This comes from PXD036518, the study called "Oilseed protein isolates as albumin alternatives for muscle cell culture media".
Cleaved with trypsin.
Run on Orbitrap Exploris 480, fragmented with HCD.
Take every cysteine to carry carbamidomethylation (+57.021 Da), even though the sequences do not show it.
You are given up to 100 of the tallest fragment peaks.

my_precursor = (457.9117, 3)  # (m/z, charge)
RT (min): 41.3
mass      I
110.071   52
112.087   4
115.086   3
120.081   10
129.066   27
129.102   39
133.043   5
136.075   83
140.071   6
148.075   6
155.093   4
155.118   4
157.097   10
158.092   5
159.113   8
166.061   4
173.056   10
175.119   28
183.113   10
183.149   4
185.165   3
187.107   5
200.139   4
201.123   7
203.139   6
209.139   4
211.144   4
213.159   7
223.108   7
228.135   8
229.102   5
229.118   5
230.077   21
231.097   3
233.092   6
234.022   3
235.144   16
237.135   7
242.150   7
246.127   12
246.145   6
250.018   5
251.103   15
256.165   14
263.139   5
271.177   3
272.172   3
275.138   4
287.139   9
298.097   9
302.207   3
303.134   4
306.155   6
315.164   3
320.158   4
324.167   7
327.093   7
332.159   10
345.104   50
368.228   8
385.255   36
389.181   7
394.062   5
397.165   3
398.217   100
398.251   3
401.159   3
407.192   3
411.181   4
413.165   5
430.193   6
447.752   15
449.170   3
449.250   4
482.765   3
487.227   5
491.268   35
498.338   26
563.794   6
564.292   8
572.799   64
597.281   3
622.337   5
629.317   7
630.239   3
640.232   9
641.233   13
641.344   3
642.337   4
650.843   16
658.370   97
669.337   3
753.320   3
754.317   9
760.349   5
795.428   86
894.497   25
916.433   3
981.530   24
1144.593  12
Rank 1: AGVYSVHCLPLR, secure
Monoisotopic mass: 1370.7129 Da
Share of listed intensity explained: 73%
Bond coverage: 10 of 11
Matched peaks: 175.12 (y_1); 385.26 (y_3); 498.34 (y_4); 658.37 (y_5); 795.43 (y_6); 398.22 (y_6++); 894.50 (y_7); 447.75 (y_7++); 981.53 (y_8); 491.27 (y_8++); 1144.59 (y_9); 572.80 (y_9++); 622.34 (y_10++); 650.84 (y_11++); 129.07 (b_2); 228.14 (b_3); 158.09 (y_1-NH3); 271.18 (y_2-NH3); 368.23 (y_3-NH3); 641.34 (y_5-NH3); 563.79 (y_9-H2O++); 564.29 (y_9-NH3++); 642.34 (y_11-NH3++); 200.14 (a_3); 129.10 (internal GV-CO); 157.10 (internal GV); 159.11 (internal SV-CO); 183.15 (internal LP-CO); 187.11 (internal SV); 209.14 (internal VH-CO); 211.14 (internal LP); 223.11 (internal YS-CO); 233.09 (internal YS-H2O); 235.14 (internal VY-CO); 237.14 (internal VH); 251.10 (internal YS); 263.14 (internal VY); 298.10 (internal HC); 306.16 (internal SVH-H2O); 320.16 (internal GVY); 324.17 (internal SVH); 397.17 (internal VHC); 407.19 (internal GVYS); 411.18 (internal HCL); 487.23 (internal YSVH); 110.07 (imm(H)); 112.09 (imm(R-NH3)); 133.04 (imm(C(cam))); 136.08 (imm(Y))